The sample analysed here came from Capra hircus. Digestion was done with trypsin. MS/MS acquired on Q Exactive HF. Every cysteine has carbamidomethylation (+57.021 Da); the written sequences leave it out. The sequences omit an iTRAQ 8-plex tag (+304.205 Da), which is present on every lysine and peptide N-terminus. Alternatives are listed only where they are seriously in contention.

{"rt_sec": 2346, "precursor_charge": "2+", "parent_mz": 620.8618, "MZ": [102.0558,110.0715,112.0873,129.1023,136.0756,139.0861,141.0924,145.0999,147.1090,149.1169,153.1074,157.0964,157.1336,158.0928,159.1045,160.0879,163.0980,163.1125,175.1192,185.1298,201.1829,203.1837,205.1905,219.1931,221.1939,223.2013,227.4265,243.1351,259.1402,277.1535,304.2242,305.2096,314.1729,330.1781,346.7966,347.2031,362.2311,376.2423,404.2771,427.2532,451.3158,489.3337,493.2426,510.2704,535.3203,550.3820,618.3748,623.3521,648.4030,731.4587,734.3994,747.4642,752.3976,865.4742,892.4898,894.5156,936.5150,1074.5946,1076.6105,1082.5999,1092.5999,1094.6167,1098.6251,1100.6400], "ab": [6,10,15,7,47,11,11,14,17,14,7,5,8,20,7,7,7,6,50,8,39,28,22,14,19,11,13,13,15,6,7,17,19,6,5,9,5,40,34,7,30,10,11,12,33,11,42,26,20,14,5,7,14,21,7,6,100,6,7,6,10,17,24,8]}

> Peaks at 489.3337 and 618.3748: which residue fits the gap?
They sit 129.0411 apart, and that matches glutamate (E) (residue mass 129.0426).

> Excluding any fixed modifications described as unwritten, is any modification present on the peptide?
No modifications to list.

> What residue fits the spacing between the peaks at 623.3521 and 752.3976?
Difference 129.0455, in line with glutamate (E) (residue mass 129.0426).

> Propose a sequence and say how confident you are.
ALEIYATR
Match confidence: very strong, 99%

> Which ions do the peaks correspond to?
102.0558 = immonium E | 112.0873 = immonium R-17 | 136.0756 = immonium Y | 158.0928 = y(1)-17 | 175.1192 = y(1) | 259.1402 = y(2)-17 | 305.2096 = whole tag | 330.1781 = y(3)-17 | 347.2031 = y(3) | 376.2423 = b(1) | 489.3337 = b(2) | 493.2426 = y(4)-17 | 510.2704 = y(4) | 618.3748 = b(3) | 623.3521 = y(5) | 731.4587 = b(4) | 752.3976 = y(6) | 865.4742 = y(7) | 894.5156 = b(5)

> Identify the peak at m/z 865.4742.
That's y(7) at m/z 865.4742, in other words the last 7 residues (LEIYATR), charge 1+.

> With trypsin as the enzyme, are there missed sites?
No missed cleavages.